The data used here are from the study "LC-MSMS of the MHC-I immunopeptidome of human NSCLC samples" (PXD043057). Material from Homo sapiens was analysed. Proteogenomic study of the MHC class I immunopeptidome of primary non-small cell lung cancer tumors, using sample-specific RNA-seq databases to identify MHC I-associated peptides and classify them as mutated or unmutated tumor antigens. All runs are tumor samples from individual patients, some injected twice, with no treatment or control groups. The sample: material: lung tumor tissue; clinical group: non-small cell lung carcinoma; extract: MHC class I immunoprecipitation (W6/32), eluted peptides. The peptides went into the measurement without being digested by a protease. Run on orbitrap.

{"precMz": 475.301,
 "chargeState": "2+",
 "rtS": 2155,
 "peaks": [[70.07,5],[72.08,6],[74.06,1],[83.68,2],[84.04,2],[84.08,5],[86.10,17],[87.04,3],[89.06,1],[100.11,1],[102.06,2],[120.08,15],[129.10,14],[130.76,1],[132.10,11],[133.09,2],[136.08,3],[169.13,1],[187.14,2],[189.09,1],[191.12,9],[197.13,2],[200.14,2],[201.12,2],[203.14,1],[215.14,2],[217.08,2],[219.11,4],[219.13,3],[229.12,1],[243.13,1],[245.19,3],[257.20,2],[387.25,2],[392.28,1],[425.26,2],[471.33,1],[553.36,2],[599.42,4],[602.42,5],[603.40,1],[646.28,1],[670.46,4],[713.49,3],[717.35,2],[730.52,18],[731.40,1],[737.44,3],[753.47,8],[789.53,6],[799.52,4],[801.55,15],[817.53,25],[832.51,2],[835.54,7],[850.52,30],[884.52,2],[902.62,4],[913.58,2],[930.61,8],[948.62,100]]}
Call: VPSLKHRL (confidence 0.75); else VPLKSRHL (confidence 0.20)
More than one sequence is compatible with the scan.
Assigned peaks (top candidate):
ion	m/z
immonium P	70.07
immonium V	72.08
immonium K-17	84.08
immonium L/I	86.10
y1	132.10
a2	169.13
b2	197.13
y3	425.26
y4	553.36
y6	753.47
y7-18	832.51
y7	850.52
Likely co-fragmented peptide: FAKKKTLL, charge 2, m/z 474.82; its peaks: b2 219.11, y2 245.19, y5 602.42, b5 603.40, y6 730.52, y7 801.55, b7 817.53